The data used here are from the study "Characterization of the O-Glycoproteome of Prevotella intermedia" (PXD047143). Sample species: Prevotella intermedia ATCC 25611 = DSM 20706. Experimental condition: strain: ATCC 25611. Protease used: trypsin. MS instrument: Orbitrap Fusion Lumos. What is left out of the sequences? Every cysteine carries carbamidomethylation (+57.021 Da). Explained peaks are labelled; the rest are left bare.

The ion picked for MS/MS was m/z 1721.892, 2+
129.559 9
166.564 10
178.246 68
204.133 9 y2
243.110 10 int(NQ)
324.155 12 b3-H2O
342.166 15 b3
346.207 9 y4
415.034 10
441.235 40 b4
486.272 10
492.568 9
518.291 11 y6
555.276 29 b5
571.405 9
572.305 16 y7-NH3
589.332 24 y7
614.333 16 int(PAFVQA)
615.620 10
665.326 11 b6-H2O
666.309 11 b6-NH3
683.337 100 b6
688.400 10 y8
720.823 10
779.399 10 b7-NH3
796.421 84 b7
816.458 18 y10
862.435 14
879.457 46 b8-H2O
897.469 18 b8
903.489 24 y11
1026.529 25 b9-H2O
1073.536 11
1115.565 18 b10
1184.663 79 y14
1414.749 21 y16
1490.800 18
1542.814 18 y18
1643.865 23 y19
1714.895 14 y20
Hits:
* (+26)-VSEVNQITFAAPAFVQATGATEPALSGAVAATAAGK (prob. 90%)